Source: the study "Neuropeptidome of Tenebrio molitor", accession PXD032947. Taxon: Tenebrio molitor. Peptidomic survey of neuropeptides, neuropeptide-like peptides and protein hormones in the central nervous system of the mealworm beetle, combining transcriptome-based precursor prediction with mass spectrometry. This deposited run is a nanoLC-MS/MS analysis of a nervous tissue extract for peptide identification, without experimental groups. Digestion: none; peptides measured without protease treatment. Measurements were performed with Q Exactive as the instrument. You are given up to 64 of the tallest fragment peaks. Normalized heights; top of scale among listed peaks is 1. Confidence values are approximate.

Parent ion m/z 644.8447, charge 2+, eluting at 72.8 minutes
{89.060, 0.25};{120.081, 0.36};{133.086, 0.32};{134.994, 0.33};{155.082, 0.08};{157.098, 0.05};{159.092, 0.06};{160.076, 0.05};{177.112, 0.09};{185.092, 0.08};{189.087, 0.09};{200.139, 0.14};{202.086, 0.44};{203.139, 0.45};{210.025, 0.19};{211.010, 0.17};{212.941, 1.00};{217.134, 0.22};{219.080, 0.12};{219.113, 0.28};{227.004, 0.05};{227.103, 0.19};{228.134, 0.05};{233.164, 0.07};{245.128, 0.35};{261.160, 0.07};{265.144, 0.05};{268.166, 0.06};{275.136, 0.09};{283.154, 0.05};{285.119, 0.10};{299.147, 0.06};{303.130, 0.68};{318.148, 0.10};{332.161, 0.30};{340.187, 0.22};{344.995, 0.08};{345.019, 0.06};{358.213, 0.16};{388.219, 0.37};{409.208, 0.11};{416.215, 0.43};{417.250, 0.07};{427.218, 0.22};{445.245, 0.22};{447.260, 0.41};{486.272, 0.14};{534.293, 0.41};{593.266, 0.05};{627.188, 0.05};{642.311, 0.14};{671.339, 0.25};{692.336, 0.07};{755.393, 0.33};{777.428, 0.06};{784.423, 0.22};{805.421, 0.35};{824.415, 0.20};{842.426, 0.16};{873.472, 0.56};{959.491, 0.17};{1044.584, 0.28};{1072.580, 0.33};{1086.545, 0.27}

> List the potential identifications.
#1 TSNIPEISPFLA: 99%

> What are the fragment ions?
120.081 (imm F); 189.087 (b2); 203.139 (y2); 275.136 (a3); 285.119 (b3-H2O); 303.130 (b3); 332.161 (SPF internal); 340.187 (IPE internal); 358.213 (PFL internal); 388.219 (a4); 416.215 (b4); 427.218 (PEIS internal); 445.245 (ISPF internal); 447.260 (y4); 534.293 (y5); 642.311 (b6); 671.339 (PEISPF internal); 755.393 (b7); 824.415 (b8-H2O); 842.426 (b8); 873.472 (y8); 1086.545 (b10)

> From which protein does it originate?
Na(+)/K(+)-exchanging ATPase (GEV33_008709, A0A8J6HH08), residues 3190 to 3201; the same sequence is also encoded elsewhere (other genes: 2).

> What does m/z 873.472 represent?
Ion y8 is the peak at m/z 873.472: the last 8 residues (PEISPFLA), charge 1+.